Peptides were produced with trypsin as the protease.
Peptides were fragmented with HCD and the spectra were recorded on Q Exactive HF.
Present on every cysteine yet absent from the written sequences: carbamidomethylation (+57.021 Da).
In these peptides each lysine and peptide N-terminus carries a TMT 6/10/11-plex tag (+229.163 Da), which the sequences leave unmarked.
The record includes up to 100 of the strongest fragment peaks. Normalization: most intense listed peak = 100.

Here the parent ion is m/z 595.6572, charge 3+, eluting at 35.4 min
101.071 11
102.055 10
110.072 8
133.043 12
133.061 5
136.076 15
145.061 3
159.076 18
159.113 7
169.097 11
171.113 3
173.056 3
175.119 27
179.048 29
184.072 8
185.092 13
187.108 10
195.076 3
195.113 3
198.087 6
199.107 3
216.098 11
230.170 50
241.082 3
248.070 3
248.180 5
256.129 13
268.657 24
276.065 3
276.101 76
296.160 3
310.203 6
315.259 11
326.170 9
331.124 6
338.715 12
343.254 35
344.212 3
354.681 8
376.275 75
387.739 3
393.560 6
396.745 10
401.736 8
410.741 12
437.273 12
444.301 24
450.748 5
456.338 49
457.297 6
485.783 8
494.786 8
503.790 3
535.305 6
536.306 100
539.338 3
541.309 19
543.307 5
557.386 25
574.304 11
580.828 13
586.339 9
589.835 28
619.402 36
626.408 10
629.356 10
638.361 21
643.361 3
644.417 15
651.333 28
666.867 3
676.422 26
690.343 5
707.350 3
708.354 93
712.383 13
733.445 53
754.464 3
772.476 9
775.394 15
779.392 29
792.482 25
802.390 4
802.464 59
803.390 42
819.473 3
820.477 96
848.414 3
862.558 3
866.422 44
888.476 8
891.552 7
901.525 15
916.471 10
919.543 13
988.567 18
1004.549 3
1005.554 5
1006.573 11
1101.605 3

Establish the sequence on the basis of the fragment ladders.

Charge 3+ and m/z 595.6572 put the neutral mass of the precursor at 1783.950 Da.

y ions read from the C-terminal end; the starting point is water plus a proton (19.018):
y1 376.275: +357.257 = K(+229.16)
y2 536.306: +160.031 = C(+57.02)
y3 651.333: +115.027 = perhaps D
y4 708.354: +57.021 = G
y5 779.392: +71.038 = A
y6 866.422: +87.030 = S
Step from the final y ion to the whole peptide (MH+): 918.54 = a gap of unknown composition

The b series is read from the N-terminus and starts from a proton (1.007):
b1 343.254: +342.247 = L/I with the terminal +229.16
b2 456.338: +113.084 = L/I
b3 619.402: +163.064 = Y
b4 676.422: +57.020 = G
b5 733.445: +57.023 = G
b6 820.477: +87.032 = S
b7 919.543: +99.066 = V
b8 1006.573: +87.030 = S

That gives LLYGGSVSAG<gap 115.027>CK; these steps do not settle the rest. Leu and Ile weigh the same, so both are written L.

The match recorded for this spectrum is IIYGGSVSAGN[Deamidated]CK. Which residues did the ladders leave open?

115.027 Da is N[Deamidated], whose residues add up to 115.027.
Whole peptide: calculated 1783.954 Da, measured 1783.950.

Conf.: confident
Explained peaks: 536.306 y2; 820.477 b6; 708.354 y4; 376.275 y1; 802.464 b6-H2O; 733.445 b5; 230.170 tag ion; 456.338 b2; 866.422 y6; 619.402 b3; 343.254 b1; 779.392 y5; 651.333 y3; 676.422 b4; 792.482 a6; 268.657 y2(2+); 159.076 internal SA; 988.567 b8-H2O; 136.076 immonium Y; 919.543 b7; 133.043 immonium C(cam); 169.097 internal SV-H2O; 1006.573 b8; 216.098 internal SAG; 315.259 a1; 187.108 internal SV; 326.170 y3(2+); 354.681 y4(2+); 159.113 internal SV-CO; 891.552 a7; 331.124 internal SAGN[Deamidated]; 198.087 internal SAG-H2O; 690.343 y4-H2O; 145.061 internal GS; 248.070 internal N[Deamidated]C-CO; 848.414 y6-H2O; 173.056 internal GN[Deamidated]; 276.065 internal N[Deamidated]C